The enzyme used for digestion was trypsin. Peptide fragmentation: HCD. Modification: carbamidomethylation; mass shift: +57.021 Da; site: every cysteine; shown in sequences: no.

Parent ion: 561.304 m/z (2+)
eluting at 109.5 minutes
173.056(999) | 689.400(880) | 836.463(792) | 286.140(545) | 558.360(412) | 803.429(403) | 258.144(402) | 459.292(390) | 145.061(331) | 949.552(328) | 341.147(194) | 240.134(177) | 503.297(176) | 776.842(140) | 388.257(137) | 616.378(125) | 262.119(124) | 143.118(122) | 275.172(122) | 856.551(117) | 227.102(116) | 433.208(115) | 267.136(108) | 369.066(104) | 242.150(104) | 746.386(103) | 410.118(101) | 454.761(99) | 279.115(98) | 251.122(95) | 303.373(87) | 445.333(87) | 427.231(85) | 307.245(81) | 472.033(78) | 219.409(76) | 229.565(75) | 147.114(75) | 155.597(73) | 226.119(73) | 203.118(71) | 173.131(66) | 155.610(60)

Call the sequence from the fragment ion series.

The precursor's neutral mass is 1120.593 Da, given m/z 561.304 and charge 2+.

y series, read from the C-terminus, starting from water plus a proton (19.018):
y1 147.114: +128.096 = K
y2 275.172: +128.058 = Q
y3 388.257: +113.085 = L/I
y4 459.292: +71.035 = A
y5 558.360: +99.068 = V
y6 689.400: +131.040 = M
y7 836.463: +147.063 = F
y8 949.552: +113.089 = L/I
MH+ minus the last y ion: 172.05 = perhaps D + G (order unknown)

b series, N-terminal residue first, counted from a proton (1.007):
b? 173.056: +172.049 = perhaps D + G (order unknown)
b? 286.140: +113.084 = L/I
b? 433.208: +147.068 = F

Sequence with mass gaps: {172.049}LFMVALQK. Any L could be I.

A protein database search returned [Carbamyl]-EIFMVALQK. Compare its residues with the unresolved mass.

[Carbamyl]-E weighs 172.048, for the gap of 172.049.
Peptide mass: 1120.595 Da (calculated).

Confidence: 0.99
Peak annotations:
| m/z | ion |
|---|---|
| 147.114 | y1 |
| 275.172 | y2 |
| 388.257 | y3 |
| 459.292 | y4 |
| 558.360 | y5 |
| 689.400 | y6 |
| 836.463 | y7 |
| 949.552 | y8 |
| 173.056 | b1 |
| 286.140 | b2 |
| 433.208 | b3 |
| 145.061 | a1 |
| 258.144 | a2 |
| 242.150 | internal LQ |
| 251.122 | internal FM-CO |
| 279.115 | internal FM |